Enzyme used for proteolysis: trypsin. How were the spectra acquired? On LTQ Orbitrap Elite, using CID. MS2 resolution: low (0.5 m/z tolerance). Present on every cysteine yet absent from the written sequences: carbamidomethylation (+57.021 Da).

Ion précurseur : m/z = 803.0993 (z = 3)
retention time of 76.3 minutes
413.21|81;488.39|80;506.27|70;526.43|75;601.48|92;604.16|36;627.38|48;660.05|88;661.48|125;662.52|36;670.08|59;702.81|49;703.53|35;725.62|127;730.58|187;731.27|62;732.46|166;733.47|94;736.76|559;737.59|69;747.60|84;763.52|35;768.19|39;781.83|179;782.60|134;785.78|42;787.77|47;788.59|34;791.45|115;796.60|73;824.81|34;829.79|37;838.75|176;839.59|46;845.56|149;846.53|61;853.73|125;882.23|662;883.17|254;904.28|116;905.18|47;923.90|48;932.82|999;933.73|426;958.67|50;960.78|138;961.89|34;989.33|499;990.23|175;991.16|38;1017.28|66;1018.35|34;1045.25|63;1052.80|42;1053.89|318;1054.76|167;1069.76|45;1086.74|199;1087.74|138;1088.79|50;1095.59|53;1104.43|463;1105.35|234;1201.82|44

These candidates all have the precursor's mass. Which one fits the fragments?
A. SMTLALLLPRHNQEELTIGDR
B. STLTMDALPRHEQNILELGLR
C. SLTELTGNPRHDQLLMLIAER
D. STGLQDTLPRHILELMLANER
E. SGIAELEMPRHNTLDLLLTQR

Candidate C. Count of matched b and y ions: 6 for A, 4 for B, 27 for C, 16 for D and 3 for E.

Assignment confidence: 0.99
Explained peaks:
932.82  y16 2+
882.23  y15 2+
736.76  y19 3+
989.33  y17 2+
1104.43  y19 2+
1053.89  y18 2+
1086.74  y9
781.83  b14 2+
838.75  b15 2+
732.46  y6
845.56  y7
960.78  b17 2+
1087.74  y9 iso1
725.62  b13 2+
661.48  b12 2+
853.73  y14 2+
904.28  b16 2+
733.47  y6 iso1
601.48  y5 or y10 2+
660.05  y17 3+
413.21  b4-H2O
488.39  y4
796.60  y13 2+
1017.28  b18 2+
846.53  y7 iso1
670.08  y11 2+
958.67  y8
627.38  b6-H2O
1201.82  y10
1052.80  b19 2+
604.16  b11 2+